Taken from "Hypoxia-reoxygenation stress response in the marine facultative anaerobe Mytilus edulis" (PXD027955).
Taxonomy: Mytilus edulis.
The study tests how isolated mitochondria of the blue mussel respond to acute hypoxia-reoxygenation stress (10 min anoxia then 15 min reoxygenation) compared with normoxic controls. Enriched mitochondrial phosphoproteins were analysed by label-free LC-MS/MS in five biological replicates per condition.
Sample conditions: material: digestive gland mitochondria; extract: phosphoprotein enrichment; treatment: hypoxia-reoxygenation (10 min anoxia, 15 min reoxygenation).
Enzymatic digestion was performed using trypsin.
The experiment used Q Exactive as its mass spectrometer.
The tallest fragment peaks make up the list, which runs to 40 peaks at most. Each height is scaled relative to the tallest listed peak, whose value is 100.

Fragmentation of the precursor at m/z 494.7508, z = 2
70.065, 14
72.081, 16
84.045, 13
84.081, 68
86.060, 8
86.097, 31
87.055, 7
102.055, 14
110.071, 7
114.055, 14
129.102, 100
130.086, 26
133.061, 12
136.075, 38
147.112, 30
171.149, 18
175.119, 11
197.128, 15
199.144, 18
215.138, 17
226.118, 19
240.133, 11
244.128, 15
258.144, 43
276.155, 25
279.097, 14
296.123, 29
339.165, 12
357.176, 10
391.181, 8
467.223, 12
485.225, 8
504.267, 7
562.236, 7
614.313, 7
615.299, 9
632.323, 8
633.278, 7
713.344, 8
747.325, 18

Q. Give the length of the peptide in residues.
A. Peptide length = 8 residues.

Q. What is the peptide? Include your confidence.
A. [Acetyl]-ADKQIDEK
ID confidence: 99%

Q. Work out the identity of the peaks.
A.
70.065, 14 [unknown]
72.081, 16 [unknown]
84.045, 13 [immonium E-H2O]
84.081, 68 [immonium K-NH3]
86.060, 8 [a1]
86.097, 31 [immonium L/I]
87.055, 7 [unknown]
102.055, 14 [immonium E]
110.071, 7 [unknown]
114.055, 14 [b1]
129.102, 100 [y1-H2O]
130.086, 26 [y1-NH3]
133.061, 12 [unknown]
136.075, 38 [unknown]
147.112, 30 [y1]
171.149, 18 [unknown]
175.119, 11 [unknown]
197.128, 15 [unknown]
199.144, 18 [unknown]
215.138, 17 [unknown]
226.118, 19 [unknown]
240.133, 11 [unknown]
244.128, 15 [unknown]
258.144, 43 [y2-H2O]
276.155, 25 [y2]
279.097, 14 [unknown]
296.123, 29 [unknown]
339.165, 12 [b3-H2O]
357.176, 10 [b3]
391.181, 8 [y3]
467.223, 12 [b4-H2O]
485.225, 8 [unknown]
504.267, 7 [y4]
562.236, 7 [unknown]
614.313, 7 [y5-H2O]
615.299, 9 [y5-NH3]
632.323, 8 [y5]
633.278, 7 [unknown]
713.344, 8 [b6]
747.325, 18 [unknown]

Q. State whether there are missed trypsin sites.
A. The enzyme failed to cut after K3, giving a count of 1.